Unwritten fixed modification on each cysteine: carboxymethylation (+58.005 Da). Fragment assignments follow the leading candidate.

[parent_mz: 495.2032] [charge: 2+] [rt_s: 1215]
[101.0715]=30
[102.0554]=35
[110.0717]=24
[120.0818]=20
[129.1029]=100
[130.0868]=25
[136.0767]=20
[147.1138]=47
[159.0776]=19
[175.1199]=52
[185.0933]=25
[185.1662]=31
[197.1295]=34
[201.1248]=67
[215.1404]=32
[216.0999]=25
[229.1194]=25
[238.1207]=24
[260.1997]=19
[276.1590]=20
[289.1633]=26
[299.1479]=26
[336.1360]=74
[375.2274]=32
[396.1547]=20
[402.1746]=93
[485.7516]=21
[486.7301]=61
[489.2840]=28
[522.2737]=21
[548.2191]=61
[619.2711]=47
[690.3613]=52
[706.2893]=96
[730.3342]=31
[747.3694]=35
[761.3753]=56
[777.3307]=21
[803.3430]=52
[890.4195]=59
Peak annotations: {"immonium E": 102.0554, "a2": 159.0776, "y1": 175.1199, "y2": 336.1360, "y7++": 402.1746, "y4": 548.2191, "y6": 706.2893, "y7": 803.3430}
Leading candidate: GEPSAPDCR, probability 99%
Molecular formula: C38H60N12O17S; Monoisotopic mass: 988.3920 Da; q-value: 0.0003; Order not fixed by the main ion series: G1-E2, S4-A5, P6-D7

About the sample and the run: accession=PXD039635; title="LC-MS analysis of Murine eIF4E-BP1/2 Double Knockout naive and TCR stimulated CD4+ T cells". Organism(s): Mus musculus. The sample: material: CD4+ T cells. The proteins had been digested by trypsin. Acquisition was done on Orbitrap Fusion.